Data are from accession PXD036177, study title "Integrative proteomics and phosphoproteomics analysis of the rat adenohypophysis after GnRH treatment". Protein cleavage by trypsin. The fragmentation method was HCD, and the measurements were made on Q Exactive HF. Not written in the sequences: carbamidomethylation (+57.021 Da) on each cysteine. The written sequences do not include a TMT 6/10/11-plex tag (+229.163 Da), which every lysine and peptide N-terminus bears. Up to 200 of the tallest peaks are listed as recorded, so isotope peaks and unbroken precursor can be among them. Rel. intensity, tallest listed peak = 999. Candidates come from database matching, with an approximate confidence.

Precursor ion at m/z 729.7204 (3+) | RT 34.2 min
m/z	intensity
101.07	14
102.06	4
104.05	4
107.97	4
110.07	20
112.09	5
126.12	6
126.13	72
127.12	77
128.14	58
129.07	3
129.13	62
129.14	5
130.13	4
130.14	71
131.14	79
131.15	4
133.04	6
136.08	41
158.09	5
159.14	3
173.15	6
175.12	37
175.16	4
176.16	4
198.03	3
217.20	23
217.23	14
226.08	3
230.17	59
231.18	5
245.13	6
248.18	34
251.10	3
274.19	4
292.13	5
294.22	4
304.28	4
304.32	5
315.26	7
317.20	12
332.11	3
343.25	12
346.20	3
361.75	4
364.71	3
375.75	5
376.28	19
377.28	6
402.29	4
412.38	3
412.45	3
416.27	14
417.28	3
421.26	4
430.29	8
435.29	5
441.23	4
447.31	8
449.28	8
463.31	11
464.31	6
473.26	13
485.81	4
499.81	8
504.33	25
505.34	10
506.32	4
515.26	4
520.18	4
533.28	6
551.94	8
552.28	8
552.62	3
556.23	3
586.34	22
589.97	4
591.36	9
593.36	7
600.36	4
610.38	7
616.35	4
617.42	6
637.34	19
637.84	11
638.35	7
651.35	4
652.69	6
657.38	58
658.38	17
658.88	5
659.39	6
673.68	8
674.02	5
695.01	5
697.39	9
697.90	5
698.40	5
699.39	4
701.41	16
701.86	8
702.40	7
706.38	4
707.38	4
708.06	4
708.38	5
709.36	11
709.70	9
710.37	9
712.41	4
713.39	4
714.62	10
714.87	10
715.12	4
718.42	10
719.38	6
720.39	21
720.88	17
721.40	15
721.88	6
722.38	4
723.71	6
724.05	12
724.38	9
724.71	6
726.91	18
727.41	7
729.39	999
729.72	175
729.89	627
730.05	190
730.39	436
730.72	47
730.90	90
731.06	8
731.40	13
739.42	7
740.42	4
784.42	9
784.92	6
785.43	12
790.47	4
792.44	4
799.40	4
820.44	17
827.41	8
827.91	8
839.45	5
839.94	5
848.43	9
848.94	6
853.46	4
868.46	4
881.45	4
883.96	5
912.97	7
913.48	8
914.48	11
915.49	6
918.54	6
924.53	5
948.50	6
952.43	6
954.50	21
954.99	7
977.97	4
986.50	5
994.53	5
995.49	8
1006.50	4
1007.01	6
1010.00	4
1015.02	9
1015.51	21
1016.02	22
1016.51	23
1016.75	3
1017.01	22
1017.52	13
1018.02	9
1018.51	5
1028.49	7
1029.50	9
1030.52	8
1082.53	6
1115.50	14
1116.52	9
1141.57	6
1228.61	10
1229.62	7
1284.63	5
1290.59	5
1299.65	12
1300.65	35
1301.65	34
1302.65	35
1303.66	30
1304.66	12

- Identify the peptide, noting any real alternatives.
  KYFTCDEGHGIFVR
Match confidence: 99%

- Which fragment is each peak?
  y1 = 175.12; y2 = 274.19; y3 = 421.26; y5 = 591.36; y6++ = 364.71; y8 = 914.48; y9++ = 515.26; y11 = 1290.59; b1++ = 294.22; b2++ = 375.75; b3++ = 449.28; b4++ = 499.81; b6++ = 637.34; b7++ = 701.86; b10++ = 827.41; b11++ = 883.96; y1-NH3 = 158.09; p-H2O+++ = 723.71; p-NH3+++ = 724.05; p+++ = 729.72; imm. E = 102.06; imm. H = 110.07; imm. R-NH3 = 112.09; imm. C(cam) = 133.04; imm. Y = 136.08; whole tag = 230.17; reporter = 126.12; reporter = 126.13; reporter = 127.12; reporter = 128.14; reporter = 129.13; reporter = 129.14; reporter = 130.13; reporter = 130.14; reporter = 131.14; reporter = 131.15; whole tag isotope = 231.18; b6++ isotope = 637.84; b6++ 2nd isotope = 638.35; p-NH3+++ isotope = 724.38; p-NH3+++ 2nd isotope = 724.71; p+++ isotope = 730.05; p+++ 2nd isotope = 730.39; p+++ 3rd isotope = 730.72; b10++ isotope = 827.91; y8 isotope = 915.49

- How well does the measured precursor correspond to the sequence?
  Error in ppm: +2.1 (calculated m/z 729.7189).